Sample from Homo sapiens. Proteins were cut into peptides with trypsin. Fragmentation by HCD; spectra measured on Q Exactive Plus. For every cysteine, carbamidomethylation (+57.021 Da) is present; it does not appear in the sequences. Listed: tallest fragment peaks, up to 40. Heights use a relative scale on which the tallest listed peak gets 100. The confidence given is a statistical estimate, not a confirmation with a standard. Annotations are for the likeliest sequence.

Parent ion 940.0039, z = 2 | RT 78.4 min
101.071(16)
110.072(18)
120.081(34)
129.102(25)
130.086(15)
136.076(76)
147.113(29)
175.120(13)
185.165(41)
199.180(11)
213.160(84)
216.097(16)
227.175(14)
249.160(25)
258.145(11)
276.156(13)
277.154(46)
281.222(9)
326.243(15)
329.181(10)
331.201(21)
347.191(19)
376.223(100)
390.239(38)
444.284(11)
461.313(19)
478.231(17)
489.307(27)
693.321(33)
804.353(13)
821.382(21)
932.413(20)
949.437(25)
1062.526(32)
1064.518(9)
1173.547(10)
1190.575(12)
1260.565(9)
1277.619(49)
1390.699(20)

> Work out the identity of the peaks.
y1 +K = 147.11; y2 +E = 276.16; y3 +A = 347.19; y4 +M = 478.23; y6 +SQ = 693.32; y7 +Q = 821.38; y8 +Q = 949.44; y9 +L = 1062.53; y10 +Q = 1190.58; y11 +S = 1277.62; y12 +L = 1390.70; b2 +VL = 213.16; b3 +Y = 376.22; b4 +L = 489.31; y1-H2O = 129.10; y1-NH3 = 130.09; y2-H2O = 258.15; y3-H2O = 329.18; y7-NH3 = 804.35; y8-NH3 = 932.41; y10-NH3 = 1173.55; a2 = 185.17; a4 = 461.31; int LL-CO = 199.18; int SQ = 216.10; int LL = 227.18; int LY-CO = 249.16; int LY = 277.15; int LYL = 390.24; Imm-Q = 101.07; Imm-Y = 136.08

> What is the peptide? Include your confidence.
VLYLLSQLQQSQMAEK (confidence 99%)

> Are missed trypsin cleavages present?
It has none.

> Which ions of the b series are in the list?
b2, b3 and b4.